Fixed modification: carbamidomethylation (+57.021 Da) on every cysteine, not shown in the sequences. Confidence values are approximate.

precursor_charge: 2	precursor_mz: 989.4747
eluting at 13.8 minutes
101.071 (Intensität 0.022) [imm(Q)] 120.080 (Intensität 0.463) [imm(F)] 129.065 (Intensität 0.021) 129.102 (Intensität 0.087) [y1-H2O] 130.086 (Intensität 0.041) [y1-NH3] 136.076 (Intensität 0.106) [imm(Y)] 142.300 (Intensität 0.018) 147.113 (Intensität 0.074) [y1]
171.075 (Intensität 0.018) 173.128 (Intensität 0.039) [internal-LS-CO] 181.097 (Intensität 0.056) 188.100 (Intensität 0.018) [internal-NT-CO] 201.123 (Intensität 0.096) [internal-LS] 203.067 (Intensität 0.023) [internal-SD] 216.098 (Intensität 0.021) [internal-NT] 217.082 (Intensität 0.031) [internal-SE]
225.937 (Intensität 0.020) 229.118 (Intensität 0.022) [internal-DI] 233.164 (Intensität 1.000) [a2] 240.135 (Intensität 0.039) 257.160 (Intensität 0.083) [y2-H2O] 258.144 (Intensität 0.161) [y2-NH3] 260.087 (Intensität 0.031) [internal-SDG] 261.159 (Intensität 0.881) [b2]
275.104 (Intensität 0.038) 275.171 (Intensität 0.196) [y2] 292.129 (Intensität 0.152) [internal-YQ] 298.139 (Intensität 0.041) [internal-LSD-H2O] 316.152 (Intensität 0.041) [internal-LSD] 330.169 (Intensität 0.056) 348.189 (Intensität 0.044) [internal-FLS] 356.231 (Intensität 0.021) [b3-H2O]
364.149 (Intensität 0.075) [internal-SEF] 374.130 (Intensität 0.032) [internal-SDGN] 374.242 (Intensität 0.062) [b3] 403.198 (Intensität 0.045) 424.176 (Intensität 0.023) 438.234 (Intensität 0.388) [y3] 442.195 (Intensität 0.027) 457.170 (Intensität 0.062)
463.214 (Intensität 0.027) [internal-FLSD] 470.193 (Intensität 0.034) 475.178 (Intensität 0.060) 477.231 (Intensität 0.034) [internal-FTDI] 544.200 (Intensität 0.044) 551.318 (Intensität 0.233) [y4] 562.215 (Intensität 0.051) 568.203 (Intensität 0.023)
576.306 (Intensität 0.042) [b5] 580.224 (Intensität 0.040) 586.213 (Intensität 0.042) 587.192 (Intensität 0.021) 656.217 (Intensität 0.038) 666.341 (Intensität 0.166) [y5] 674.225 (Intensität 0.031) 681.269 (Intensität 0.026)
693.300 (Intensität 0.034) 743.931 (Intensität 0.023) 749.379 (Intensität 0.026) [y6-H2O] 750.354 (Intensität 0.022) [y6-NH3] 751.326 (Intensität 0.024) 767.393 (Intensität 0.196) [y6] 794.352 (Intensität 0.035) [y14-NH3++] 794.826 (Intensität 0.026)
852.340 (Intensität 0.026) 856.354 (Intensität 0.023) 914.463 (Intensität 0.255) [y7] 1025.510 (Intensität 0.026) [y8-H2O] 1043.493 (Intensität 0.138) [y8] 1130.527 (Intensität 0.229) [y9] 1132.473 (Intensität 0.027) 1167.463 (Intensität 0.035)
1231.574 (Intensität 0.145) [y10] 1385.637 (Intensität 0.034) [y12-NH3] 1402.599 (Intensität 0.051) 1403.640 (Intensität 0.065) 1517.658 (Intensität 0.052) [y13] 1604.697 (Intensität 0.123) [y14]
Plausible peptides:
#1 LFLSDGNTSEFTDIYQK (confident, 99%)
Modifications: none; Theoretical neutral mass: 1976.9367 Da; Mass error: -1.0 ppm; Backbone bonds with an ion: 14 of 16; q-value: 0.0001; Neutral mass: 1976.935 Da

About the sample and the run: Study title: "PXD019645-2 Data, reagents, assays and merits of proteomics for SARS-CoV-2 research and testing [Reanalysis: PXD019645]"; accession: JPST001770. Proteins were proteolysed with trypsin. The data come from Orbitrap Fusion Lumos.